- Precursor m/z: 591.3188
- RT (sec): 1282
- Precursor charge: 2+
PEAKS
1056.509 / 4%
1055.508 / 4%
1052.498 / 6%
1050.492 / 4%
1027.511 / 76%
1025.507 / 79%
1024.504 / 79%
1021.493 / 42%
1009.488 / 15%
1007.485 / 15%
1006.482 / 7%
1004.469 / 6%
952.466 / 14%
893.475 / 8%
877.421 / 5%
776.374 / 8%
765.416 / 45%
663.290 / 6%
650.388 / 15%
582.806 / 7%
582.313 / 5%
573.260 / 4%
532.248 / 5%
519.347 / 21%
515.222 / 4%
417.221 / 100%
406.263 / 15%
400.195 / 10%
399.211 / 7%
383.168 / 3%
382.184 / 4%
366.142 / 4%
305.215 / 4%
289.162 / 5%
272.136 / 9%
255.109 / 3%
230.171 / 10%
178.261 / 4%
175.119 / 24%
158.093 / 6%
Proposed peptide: [TMTpro]-TIMDQNR
Match probability: 0.99
Competing matches: none close
Elemental formula: C42[13C]7H85N13[15N]2O16S
Precursor error: +3.0 ppm
Neutral mass: 1180.623 Da
Termini: one end was not made by the enzyme
Residues the ladder does not order: none
Ion assignments: y1 175.119, y2 289.162, y3 417.221, y4 532.248, y5 663.290, y6 776.374, b1 406.263, b2 519.347, b3 650.388, b4 765.416, b5 893.475, y1-NH3 158.093, y2-NH3 272.136, y3-H2O 399.211, y3-NH3 400.195, y4-NH3 515.222, precursor-H2O 2+ 582.313, precursor-NH3 2+ 582.806, intact tag 305.215

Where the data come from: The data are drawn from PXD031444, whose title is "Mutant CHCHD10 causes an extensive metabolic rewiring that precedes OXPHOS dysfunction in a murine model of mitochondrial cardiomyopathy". Biological source: Mus musculus. Sample details: material: heart. The protease used was trypsin. Measured on Orbitrap Fusion Lumos (HCD).